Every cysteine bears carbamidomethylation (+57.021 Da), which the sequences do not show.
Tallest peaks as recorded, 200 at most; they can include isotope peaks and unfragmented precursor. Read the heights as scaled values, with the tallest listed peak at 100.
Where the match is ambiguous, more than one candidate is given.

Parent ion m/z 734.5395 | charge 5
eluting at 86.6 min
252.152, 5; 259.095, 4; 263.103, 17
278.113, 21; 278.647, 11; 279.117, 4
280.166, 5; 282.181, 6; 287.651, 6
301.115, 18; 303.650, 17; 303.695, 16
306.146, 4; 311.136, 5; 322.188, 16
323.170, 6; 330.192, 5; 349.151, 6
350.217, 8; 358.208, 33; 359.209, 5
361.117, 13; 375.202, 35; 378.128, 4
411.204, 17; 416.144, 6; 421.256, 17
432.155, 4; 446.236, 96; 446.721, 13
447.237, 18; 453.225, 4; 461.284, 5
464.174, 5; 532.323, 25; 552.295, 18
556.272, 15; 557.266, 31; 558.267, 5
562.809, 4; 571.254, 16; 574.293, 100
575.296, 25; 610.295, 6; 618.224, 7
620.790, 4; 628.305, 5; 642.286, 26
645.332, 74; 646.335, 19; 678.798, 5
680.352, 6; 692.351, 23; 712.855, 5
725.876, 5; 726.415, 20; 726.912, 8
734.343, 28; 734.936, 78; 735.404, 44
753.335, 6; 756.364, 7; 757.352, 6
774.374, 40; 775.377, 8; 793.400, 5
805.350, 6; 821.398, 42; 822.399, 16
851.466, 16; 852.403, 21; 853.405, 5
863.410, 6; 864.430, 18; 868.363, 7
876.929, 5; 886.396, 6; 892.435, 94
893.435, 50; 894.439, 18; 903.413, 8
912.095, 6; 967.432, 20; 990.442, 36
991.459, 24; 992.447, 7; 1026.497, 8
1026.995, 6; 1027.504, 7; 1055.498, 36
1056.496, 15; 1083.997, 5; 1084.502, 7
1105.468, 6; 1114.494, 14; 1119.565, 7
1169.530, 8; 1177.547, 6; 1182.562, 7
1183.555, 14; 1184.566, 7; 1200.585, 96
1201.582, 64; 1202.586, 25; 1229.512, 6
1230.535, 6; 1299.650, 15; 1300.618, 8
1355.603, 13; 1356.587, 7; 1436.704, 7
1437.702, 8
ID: LHPLACEAYNADFDGDQMAIHVPLSEEAQAEAR
Estimated confidence: confident, 99%
Modified residues: only the fixed ones; Chemical formula: C157H238N44O54S2; Calculated mass: 3667.6671 Da; Mass error: -1.6 ppm; Backbone bonds with an ion: 21 of 32; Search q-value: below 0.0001; Protein match: DNA-directed RNA polymerase subunit beta' (rpoC, Q8DS47); Organism: Streptococcus mutans; Neutral mass: 3667.661 Da
Peak labels: y3 +EAR at 375.202 | y4 +A at 446.236 | y5 +Q at 574.293 | y5++ at 287.651 | y6 +A at 645.332 | y6++ at 323.170 | y7 +E at 774.374 | y8 +E at 903.413 | y9 +S at 990.442 | y11 +PL at 1200.585 | y12 +V at 1299.650 | y13 +H at 1436.704 | y19++ at 1026.497 | y20++ +D at 1083.997 | b4 at 461.284 | b5 +A at 532.323 | b6 +C at 692.351 | b7 +E at 821.398 | b7++ at 411.204 | b8 +A at 892.435 | b8++ at 446.721 | b9 +Y at 1055.498 | b10 +N at 1169.530 | b11++ +A at 620.790 | b12 +D at 1355.603 | y5-NH3 at 557.266 | y5-H2O++ at 278.647 | y6-NH3 at 628.305 | y7-H2O at 756.364 | y7-NH3 at 757.352 | y8-NH3 at 886.396 | y11-H2O at 1182.562 | y11-NH3 at 1183.555 | b3-H2O at 330.192 | a7 at 793.400 | a9 at 1027.504 | int DF at 263.103 | int YN at 278.113 | int PLA at 282.181 | int NAD at 301.115 | int AIH at 322.188 | int AYN at 349.151 | int IHV at 350.217 | int ACE at 361.117 | int DFD at 378.128 | int DGDQ at 416.144 | int AIHV at 421.256 | int ACEA at 432.155 | int MAIH at 453.225 | int YNAD at 464.174 | int PLACE at 571.254 | int YN isotope at 279.117 | y4 isotope at 447.237 | y5-NH3 isotope at 558.267 | y5 isotope at 575.296 | y6 isotope at 646.335 | y7 isotope at 775.377 | b7 isotope at 822.399 | b8 isotope at 893.435 | b8 2nd isotope at 894.439 | y19++ isotope at 1026.995 | b9 isotope at 1056.496 | y20++ isotope at 1084.502 | y11-NH3 isotope at 1184.566 | y11 isotope at 1201.582 | y11 2nd isotope at 1202.586 | y13 isotope at 1437.702

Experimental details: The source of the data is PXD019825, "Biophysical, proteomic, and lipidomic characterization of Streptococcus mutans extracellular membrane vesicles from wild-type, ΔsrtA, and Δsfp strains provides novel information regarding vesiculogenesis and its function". The sample was sourced from Streptococcus mutans serotype C. The sample: material: cytoplasmic membrane; medium: Terleckyj defined medium; genotype: wild type. Digestion: trypsin. For these measurements the instrument was Q Exactive HF.